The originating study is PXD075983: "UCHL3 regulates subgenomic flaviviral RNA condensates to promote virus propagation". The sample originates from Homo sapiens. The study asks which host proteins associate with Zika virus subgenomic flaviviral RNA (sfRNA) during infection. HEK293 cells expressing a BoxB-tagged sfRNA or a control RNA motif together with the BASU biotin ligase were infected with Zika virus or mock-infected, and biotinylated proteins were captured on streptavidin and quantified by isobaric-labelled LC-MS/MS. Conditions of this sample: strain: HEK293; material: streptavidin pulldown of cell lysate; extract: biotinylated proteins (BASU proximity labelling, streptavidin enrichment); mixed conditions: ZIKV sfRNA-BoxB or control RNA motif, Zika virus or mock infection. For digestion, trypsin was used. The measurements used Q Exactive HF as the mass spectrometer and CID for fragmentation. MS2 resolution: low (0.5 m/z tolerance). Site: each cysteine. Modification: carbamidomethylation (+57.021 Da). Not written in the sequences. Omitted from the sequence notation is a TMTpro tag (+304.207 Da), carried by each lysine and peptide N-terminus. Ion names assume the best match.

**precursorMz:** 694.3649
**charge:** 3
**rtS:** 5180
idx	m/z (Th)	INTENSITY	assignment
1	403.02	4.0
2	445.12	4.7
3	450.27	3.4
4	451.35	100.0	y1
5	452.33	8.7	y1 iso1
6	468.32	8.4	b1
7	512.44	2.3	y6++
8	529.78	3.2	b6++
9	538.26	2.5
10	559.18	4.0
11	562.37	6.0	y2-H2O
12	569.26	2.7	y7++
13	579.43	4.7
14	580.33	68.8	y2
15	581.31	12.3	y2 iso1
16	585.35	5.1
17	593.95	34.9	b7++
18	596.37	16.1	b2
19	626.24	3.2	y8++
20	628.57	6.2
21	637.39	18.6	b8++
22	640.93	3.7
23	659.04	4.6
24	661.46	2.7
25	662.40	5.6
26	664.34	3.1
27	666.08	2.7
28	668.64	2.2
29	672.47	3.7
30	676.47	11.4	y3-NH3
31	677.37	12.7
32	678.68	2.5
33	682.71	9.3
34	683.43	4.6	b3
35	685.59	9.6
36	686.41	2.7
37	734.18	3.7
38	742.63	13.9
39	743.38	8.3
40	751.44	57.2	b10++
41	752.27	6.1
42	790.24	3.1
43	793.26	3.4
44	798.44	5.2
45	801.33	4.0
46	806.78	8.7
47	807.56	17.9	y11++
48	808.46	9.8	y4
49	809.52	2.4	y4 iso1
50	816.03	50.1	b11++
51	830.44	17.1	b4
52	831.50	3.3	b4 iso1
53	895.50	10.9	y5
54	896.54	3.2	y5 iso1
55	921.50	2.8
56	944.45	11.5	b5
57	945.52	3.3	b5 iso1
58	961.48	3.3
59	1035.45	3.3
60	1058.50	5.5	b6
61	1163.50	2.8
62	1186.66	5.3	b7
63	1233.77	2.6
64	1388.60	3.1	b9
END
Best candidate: YQSFNNQSDLEK (confidence 0.99)
Formula: C79[13C]14H143N19[15N]4O30 | Precursor error: +0.3 ppm | Bonds covered: 11 of 11 | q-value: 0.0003 | Taxon: Homo sapiens | Order taken from the database: none